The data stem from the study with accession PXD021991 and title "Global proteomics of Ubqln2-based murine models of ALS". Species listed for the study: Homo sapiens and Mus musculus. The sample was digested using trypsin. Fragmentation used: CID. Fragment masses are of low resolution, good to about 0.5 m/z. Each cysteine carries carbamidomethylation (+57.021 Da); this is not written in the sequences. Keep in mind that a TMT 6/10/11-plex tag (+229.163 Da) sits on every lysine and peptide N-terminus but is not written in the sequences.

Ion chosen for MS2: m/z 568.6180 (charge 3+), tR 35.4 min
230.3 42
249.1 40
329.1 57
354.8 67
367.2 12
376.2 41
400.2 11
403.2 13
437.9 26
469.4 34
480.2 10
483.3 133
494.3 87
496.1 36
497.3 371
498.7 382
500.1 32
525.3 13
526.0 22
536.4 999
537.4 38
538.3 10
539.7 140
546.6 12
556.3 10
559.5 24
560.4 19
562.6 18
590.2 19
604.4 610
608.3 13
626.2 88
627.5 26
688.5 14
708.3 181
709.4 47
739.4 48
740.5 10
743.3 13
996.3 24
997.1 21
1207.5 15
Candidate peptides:
- HEPDPCLEPAPGR, 99%
Mods: only the fixed ones; Intensity explained: 58%; Bonds covered: 7 of 12; Stretches of unproven order: H1-E2, P3-D4, P5-C6, P11-R13
Fragment assignments:
604.4  b8(2+)
498.7  y9(2+)
497.3  y5
708.3  b4
539.7  b7(2+)
483.3  b6(2+)
626.2  y6
354.8  b4(2+)
329.1  y3
739.4  y7
709.4  b4 iso1
496.1  b2
996.3  y9
1207.5  b8
400.2  y4
740.5  y7 iso1